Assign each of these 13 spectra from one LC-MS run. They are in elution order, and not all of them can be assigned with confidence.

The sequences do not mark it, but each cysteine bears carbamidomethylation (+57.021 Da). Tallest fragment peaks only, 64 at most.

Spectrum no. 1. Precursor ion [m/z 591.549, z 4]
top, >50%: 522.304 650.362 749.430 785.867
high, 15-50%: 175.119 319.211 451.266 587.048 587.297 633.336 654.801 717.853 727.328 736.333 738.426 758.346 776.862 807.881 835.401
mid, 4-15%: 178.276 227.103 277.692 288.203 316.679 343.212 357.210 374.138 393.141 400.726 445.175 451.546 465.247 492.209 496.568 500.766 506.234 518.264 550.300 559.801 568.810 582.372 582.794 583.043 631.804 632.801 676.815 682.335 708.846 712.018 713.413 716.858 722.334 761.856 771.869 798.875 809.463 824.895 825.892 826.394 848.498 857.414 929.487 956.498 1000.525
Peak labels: 175.119 (y1); 288.203 (y2); 451.266 (y3); 522.304 (y4); 650.362 (y5); 749.430 (y6); 848.498 (y7); 632.801 (y10 2+); 682.335 (y11 2+); 717.853 (y12 2+); 825.892 (y14 2+); 712.018 (y18 3+); 582.372 (b5); 713.413 (b6); 357.210 (b6 2+); 400.726 (b7 2+); 929.487 (b8); 465.247 (b8 2+); 1000.525 (b9); 500.766 (b9 2+); 550.300 (b10 2+); 676.815 (b12 2+); 451.546 (b12 3+); 758.346 (b13 2+); 807.881 (b14 2+); 857.414 (b15 2+); 633.336 (y5-NH3); 708.846 (y12-H2O 2+); 798.875 (b14-H2O 2+); 587.048 (precursor-H2O 4+); 587.297 (precursor-NH3 4+); 826.394 (y14 2+ isotope)
Possible identities:
* TKRPVMSEAVNDYVVQAYIR plus an aluminium ion in place of three protons (+23.958 Da), site not determined: high, 90%
Organism: Saccharomyces cerevisiae
Measured neutral mass: 2362.167 Da

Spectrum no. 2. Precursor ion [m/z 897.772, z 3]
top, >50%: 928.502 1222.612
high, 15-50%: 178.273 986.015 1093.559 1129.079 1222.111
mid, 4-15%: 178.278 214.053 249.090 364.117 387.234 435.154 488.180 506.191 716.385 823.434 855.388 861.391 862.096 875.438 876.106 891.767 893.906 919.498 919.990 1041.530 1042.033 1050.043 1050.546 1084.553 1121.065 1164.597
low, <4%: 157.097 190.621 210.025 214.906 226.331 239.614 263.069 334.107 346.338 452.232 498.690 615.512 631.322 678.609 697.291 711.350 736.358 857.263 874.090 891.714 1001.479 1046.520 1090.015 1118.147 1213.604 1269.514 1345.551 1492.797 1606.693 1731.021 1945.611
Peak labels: 387.234 (y6 2+); 823.434 (y16 2+); 928.502 (y18 2+); 986.015 (y19 2+); 1050.043 (y20 2+); 1093.559 (y21 2+); 1129.079 (y22 2+); 1164.597 (y23 2+); 1222.111 (y24 2+); 249.090 (b2); 364.117 (b3); 435.154 (b4); 506.191 (b5); 919.498 (y18-H2O 2+); 919.990 (y18-NH3 2+); 1041.530 (y20-NH3 2+); 1084.553 (y21-H2O 2+); 1213.604 (y24-NH3 2+); 488.180 (b5-H2O); 891.767 (precursor-H2O 3+); 263.069 (M(ox)D internal); 334.107 (M(ox)DA internal); 1042.033 (y20-NH3 2+ isotope); 1050.546 (y20 2+ isotope); 1222.612 (y24 2+ isotope)
Possible identities:
* TM(ox)DAASQDPIGGLNQASGTSLSEIRR: high, 90%
Monoisotopic mass: 2690.2930 Da
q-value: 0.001
Organism: Saccharomyces cerevisiae
Measured neutral mass: 2690.294 Da

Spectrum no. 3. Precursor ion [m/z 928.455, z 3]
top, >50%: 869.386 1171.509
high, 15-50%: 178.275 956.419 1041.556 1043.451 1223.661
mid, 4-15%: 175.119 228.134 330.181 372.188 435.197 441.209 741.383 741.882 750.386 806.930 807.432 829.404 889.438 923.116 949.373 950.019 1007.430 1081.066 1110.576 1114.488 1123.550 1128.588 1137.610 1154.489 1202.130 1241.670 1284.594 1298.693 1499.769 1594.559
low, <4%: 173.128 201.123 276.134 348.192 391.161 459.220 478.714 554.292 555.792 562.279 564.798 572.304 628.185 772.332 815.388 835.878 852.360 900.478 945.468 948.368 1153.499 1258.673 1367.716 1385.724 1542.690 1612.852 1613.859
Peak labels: 175.119 (y1); 772.332 (y7); 869.386 (y8); 435.197 (y8 2+); 956.419 (y9); 478.714 (y9 2+); 1043.451 (y10); 1114.488 (y11); 1171.509 (y12); 1284.594 (y13); 1542.690 (y16); 201.123 (b2); 348.192 (b3); 829.404 (b7); 1041.556 (b9); 1128.588 (b10); 564.798 (b10 2+); 1241.670 (b11); 1298.693 (b12); 1385.724 (b13); 1499.769 (b14); 750.386 (b14 2+); 1612.852 (b15); 806.930 (b15 2+); 852.360 (y8-NH3); 1153.499 (y12-H2O); 1154.489 (y12-NH3); 330.181 (b3-H2O); 1110.576 (b10-H2O); 555.792 (b10-H2O 2+); 1223.661 (b11-H2O); 1367.716 (b13-H2O); 741.383 (b14-H2O 2+); 173.128 (a2); 228.134 (NI internal); 372.188 (IGSN internal); 741.882 (b14-H2O 2+ isotope); 807.432 (b15 2+ isotope); 1613.859 (b15 isotope)
Possible identities:
* ISFLACHVISIGSNIGASSPD(-h2o)ANSNNR: low, 50%
* ISFLACHVISIGSNIGASSPDANS(-h2o)NNR: very low, 35%
The peaks do not settle the modification site.
Organism: Saccharomyces cerevisiae
Measured neutral mass: 2782.343 Da

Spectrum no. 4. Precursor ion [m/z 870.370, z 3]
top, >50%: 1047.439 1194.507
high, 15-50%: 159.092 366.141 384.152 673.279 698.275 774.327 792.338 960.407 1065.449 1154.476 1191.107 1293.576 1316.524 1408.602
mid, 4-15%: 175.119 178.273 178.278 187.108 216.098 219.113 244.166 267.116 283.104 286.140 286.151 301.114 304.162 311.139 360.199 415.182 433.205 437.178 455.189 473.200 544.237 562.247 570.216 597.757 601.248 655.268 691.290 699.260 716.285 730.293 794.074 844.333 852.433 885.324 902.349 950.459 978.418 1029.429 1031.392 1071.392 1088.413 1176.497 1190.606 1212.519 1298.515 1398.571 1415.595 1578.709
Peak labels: -
Possible identities: unassigned
Measured neutral mass: 2608.088 Da

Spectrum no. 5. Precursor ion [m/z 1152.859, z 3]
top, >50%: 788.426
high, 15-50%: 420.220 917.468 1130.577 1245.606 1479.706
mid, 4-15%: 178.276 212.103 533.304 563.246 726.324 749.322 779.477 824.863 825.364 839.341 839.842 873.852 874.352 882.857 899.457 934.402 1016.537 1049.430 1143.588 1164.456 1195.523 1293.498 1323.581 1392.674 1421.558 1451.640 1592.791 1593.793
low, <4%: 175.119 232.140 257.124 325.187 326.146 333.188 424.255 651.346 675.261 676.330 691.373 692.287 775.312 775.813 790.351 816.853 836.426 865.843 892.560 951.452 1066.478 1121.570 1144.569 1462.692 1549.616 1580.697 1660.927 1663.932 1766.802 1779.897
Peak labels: 175.119 (y1); 232.140 (y2); 333.188 (y3); 420.220 (y4); 533.304 (y5); 691.373 (y7); 788.426 (y8); 917.468 (y9); 1016.537 (y10); 1130.577 (y11); 1245.606 (y12); 1392.674 (y13); 1479.706 (y14); 1592.791 (y15); 325.187 (b3); 424.255 (b4); 749.322 (b7); 934.402 (b9); 1049.430 (b10); 1164.456 (b11); 1293.498 (b12); 1421.558 (b13); 1549.616 (b14); 899.457 (y9-H2O); 1462.692 (y14-NH3); 651.346 (b7-H3PO4); 836.426 (b9-H3PO4); 951.452 (b10-H3PO4); 1066.478 (b11-H3PO4); 1195.523 (b12-H3PO4); 1323.581 (b13-H3PO4); 1451.640 (b14-H3PO4); 212.103 (PN internal); 257.124 (QQ internal); 1593.793 (y15 isotope)
Possible identities:
* LPNVS(ph)SAGQDDEQQQSVISFDNVEPGTISTGR isolated at M+1: moderate, 65%
* LPNVSS(ph)AGQDDEQQQSVISFDNVEPGTISTGR isolated at M+1: very low, 30%
The peaks do not settle the modification site.
Organism: Saccharomyces cerevisiae
Measured neutral mass: 3455.555 Da (M+1 peak)

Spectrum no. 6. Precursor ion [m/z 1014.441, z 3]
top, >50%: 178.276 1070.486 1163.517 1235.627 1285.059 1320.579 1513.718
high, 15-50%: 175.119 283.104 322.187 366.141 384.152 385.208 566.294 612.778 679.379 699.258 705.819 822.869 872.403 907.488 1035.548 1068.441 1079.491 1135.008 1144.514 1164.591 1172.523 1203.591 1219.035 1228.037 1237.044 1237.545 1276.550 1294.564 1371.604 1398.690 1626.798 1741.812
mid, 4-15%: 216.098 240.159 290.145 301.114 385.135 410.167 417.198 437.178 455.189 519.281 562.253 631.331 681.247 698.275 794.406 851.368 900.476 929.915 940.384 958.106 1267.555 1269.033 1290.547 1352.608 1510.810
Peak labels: -
Possible identities: not identified
Measured neutral mass: 3040.301 Da

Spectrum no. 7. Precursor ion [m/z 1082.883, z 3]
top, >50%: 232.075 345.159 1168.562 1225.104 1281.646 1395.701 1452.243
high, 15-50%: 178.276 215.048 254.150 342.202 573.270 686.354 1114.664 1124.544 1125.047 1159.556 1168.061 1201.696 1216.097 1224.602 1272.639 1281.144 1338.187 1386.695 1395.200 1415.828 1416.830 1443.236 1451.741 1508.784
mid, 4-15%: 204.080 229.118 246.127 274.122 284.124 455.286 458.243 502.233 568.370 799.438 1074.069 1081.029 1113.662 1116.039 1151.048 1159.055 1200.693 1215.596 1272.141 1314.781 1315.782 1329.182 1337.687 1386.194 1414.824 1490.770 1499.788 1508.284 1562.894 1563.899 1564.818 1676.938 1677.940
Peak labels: -
Possible identities: unassigned
Measured neutral mass: 3245.627 Da

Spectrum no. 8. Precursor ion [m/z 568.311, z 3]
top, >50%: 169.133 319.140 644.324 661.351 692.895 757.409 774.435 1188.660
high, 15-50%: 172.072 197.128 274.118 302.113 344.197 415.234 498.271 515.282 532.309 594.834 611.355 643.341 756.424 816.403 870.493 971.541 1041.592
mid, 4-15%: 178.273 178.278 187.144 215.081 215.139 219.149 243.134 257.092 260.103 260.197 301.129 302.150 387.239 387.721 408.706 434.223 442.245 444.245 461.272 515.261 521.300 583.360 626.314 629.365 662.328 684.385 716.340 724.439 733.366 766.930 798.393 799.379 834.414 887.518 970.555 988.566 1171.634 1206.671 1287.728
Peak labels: 260.197 (y2); 461.272 (y4); 532.309 (y5); 661.351 (y6); 774.435 (y7); 387.721 (y7 2+); 887.518 (y8); 970.555 (y9); 1041.592 (y10); 521.300 (y10 2+); 1188.660 (y11); 594.834 (y11 2+); 1287.728 (y12); 692.895 (y13 2+); 172.072 (b2); 319.140 (b3); 515.261 (b5); 662.328 (b6); 733.366 (b7); 816.403 (b8); 444.245 (y4-NH3); 515.282 (y5-NH3); 643.341 (y6-H2O); 756.424 (y7-H2O); 757.409 (y7-NH3); 870.493 (y8-NH3); 684.385 (y13-NH3 2+); 301.129 (b3-H2O); 302.113 (b3-NH3); 644.324 (b6-H2O); 716.340 (b7-NH3); 798.393 (b8-H2O); 799.379 (b8-NH3); 169.133 (PV-CO internal); 197.128 (PV internal); 215.139 (IE-CO internal); 243.134 (IE internal); 302.150 (GFP internal); 344.197 (FPV internal); 415.234 (PVFA internal); 498.271 (PVFAT(-h2o) internal); 611.355 (PVFAT(-h2o)I internal)
Possible identities:
* NGFPVFAT(-h2o)IIEANSIK: high, 90%
Monoisotopic mass: 1701.9090 Da
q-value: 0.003
Organism: Saccharomyces cerevisiae
Measured neutral mass: 1701.911 Da

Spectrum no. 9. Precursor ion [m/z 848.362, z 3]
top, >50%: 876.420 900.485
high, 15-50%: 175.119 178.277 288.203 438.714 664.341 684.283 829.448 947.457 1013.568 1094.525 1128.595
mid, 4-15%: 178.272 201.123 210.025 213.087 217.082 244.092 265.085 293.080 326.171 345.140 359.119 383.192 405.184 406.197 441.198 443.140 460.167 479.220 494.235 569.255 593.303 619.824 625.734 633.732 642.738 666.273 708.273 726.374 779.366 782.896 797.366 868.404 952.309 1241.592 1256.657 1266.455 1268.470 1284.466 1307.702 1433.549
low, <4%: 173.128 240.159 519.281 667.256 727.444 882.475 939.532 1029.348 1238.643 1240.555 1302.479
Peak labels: 175.119 (y1); 494.235 (y4); 593.303 (y5); 664.341 (y6); 779.366 (y7); 876.420 (y8); 438.714 (y8 2+); 947.457 (y9); 1094.525 (y10); 1241.592 (y11); 293.080 (b2); 1029.348 (b10); 1302.479 (b13); 1284.466 (b13-H2O); 265.085 (a2); 213.087 (PD internal); 244.092 (GDA internal); 345.140 (GDAT internal); 359.119 (DGDA internal); 383.192 (PDAV internal)
Possible identities:
* M(diox)EGSTGFDGDATTFFAPDAVFGDR: low, 40%
Measured neutral mass: 2542.064 Da

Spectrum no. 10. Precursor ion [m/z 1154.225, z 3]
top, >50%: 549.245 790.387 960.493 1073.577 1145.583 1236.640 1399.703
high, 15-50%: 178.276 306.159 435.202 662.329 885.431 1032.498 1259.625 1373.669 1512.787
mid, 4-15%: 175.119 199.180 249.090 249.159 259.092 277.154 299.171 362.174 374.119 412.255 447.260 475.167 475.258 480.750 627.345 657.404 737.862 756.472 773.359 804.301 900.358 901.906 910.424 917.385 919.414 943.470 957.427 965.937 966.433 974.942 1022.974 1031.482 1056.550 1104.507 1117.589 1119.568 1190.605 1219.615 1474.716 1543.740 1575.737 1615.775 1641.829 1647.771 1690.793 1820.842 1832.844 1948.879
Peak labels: 175.119 (y1); 306.159 (y2); 435.202 (y3); 549.245 (y4); 662.329 (y5); 790.387 (y6); 960.493 (y7); 480.750 (y7 2+); 1073.577 (y8); 1236.640 (y9); 1399.703 (y10); 1512.787 (y11); 1641.829 (y12); 627.345 (b5); 885.431 (b7); 1032.498 (b8); 1145.583 (b9); 1259.625 (b10); 1373.669 (b11); 1474.716 (b12); 737.862 (b12 2+); 1690.793 (b14); 910.424 (b15 2+); 1948.879 (b16); 974.942 (b16 2+); 1031.482 (b17 2+); 773.359 (y6-NH3); 1056.550 (y8-NH3); 1219.615 (y9-NH3); 901.906 (b15-NH3 2+); 965.937 (b16-H2O 2+); 966.433 (b16-NH3 2+); 1022.974 (b17-NH3 2+); 1104.507 (b18-NH3 2+); 199.180 (a2); 1117.589 (a9); 249.159 (LY-CO internal); 259.092 (EE internal); 277.154 (LY internal); 299.171 (K(ac)Q internal); 374.119 (DEE internal); 412.255 (IK(ac)Q internal); 447.260 (YIK(ac) internal); 475.167 (TDEE internal)
Possible identities:
* ILDEREEFINNTTDEELYYIK(ac)QLNEMR: high, 90%
Monoisotopic mass: 3459.6504 Da
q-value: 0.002
Organism: Saccharomyces cerevisiae
Measured neutral mass: 3459.653 Da

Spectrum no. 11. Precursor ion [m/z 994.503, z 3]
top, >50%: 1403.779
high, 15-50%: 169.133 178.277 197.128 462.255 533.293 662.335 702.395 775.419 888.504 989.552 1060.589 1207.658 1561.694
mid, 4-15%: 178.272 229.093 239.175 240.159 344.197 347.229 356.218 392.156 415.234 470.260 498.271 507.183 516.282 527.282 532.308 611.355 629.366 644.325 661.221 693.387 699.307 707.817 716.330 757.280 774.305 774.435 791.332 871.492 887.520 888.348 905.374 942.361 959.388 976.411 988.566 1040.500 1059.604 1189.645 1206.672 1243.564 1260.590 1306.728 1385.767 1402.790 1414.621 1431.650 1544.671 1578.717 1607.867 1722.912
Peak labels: 229.093 (b2); 392.156 (b3); 507.183 (b4); 791.332 (b7); 905.374 (b8); 976.411 (b9); 661.221 (b6-NH3); 774.305 (b7-NH3); 888.348 (b8-NH3); 959.388 (b9-NH3)
Possible identities:
* NNYDGNLNAKN(deam)GFPVFATIIEANSIKR: low, 50%
* NNYDGNLNAKNGFPVFATIIEAN(deam)SIKR: very low, 5%
Measured neutral mass: 2980.487 Da

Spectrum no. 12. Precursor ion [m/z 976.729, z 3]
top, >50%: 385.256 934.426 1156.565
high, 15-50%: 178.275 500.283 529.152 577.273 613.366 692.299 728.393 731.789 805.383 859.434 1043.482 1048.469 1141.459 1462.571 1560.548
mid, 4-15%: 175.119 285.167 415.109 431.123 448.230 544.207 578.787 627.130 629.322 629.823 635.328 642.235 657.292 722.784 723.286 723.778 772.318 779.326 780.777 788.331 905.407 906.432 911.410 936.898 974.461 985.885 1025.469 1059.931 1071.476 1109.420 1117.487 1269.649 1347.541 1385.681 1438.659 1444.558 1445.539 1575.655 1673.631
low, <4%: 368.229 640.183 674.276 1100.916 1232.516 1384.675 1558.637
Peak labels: 175.119 (y1); 385.256 (y3); 500.283 (y4); 613.366 (y5); 728.393 (y6); 859.434 (y7); 974.461 (y8); 1141.459 (y9); 285.167 (b2); 448.230 (b3); 577.273 (b4); 692.299 (b5); 805.383 (b6); 934.426 (b7); 1048.469 (b8); 1560.548 (b12); 780.777 (b12 2+); 1673.631 (b13); 368.229 (y3-NH3); 1043.482 (y9-H3PO4); 1156.565 (y10-H3PO4); 578.787 (y10-H3PO4 2+); 1269.649 (y11-H3PO4); 635.328 (y11-H3PO4 2+); 1384.675 (y12-H3PO4); 1117.487 (b9-H3PO4); 1232.516 (b10-H3PO4); 1347.541 (b11-H3PO4); 1462.571 (b12-H3PO4); 731.789 (b12-H3PO4 2+); 1575.655 (b13-H3PO4); 788.331 (b13-H3PO4 2+); 985.885 (b16-H3PO4 2+); 906.432 (a7); 1385.681 (y12-H3PO4 isotope)
Possible identities:
* RQYEDLENS(ph)DDDLLS(ph)DMDIDPLR isolated at M+1: very high, 99%
Monoisotopic mass: 2926.1617 Da
Organism: Saccharomyces cerevisiae
Measured neutral mass: 2927.165 Da (M+1 peak)

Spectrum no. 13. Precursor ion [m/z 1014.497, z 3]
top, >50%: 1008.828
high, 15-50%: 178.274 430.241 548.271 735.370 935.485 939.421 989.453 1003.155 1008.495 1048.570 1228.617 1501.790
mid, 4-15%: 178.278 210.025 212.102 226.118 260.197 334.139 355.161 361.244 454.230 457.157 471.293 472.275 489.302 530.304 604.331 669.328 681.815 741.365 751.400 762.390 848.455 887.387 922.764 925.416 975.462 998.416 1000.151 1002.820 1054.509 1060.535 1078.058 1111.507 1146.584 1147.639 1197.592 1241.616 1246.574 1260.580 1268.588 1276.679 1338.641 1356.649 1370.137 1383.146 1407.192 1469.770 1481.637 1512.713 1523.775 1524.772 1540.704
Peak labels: -
Possible identities: no reliable match
Measured neutral mass: 3040.469 Da

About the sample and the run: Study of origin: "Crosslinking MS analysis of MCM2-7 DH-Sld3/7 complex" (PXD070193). The origin of the sample is Saccharomyces cerevisiae. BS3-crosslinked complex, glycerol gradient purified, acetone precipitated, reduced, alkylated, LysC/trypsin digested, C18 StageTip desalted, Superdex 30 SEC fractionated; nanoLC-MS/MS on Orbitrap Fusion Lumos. The sample: run type: fraction series; material: purified MCM2-7 double hexamer-Sld3/Sld7 protein complex; treatment: BS3 crosslinking; dose: 5 mM BS3; extract: tryptic peptides, size exclusion enriched crosslinked peptides; fraction: SEC fraction 8. Proteins were digested with trypsin. Spectra were acquired on Orbitrap Fusion Lumos.